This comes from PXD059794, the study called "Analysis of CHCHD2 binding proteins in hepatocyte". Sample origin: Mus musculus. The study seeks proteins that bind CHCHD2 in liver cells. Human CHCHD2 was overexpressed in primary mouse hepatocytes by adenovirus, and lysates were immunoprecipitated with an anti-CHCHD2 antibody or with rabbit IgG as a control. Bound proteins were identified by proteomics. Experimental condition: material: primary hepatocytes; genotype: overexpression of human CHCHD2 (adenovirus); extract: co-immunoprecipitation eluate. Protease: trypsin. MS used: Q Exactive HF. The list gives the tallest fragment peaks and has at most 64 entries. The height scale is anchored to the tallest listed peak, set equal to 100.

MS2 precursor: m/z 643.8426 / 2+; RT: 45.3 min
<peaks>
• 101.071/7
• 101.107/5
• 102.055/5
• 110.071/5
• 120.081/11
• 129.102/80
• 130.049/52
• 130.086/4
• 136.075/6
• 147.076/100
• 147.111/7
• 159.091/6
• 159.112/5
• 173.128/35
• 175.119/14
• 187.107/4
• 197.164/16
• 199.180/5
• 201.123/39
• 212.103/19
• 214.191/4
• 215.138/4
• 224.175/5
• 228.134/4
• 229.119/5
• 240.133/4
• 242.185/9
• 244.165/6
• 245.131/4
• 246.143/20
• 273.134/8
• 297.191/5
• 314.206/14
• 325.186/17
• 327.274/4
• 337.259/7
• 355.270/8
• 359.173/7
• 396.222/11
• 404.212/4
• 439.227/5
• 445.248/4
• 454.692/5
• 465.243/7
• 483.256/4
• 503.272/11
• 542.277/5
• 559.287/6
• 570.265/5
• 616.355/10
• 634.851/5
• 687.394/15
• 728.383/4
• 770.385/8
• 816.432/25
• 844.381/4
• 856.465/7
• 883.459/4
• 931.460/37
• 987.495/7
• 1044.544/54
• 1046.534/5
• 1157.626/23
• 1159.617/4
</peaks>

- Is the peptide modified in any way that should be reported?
  Negative.

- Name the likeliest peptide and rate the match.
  {"TVLMNPNIASVQ": 0.99}

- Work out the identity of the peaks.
  147.076 → y1
130.049 → y1-NH3
201.123 → b2
173.128 → a2
246.143 → y2
325.186 → int(PNI)
314.206 → b3
396.222 → int(PNIA)
770.385 → b7
101.071 → imm(Q)
359.173 → int(LMN)
559.287 → b5
229.119 → y2-NH3
439.227 → int(NPNI)
404.212 → y4
483.256 → int(PNIAS)
228.134 → y2-H2O
728.383 → y7
445.248 → b4
883.459 → b8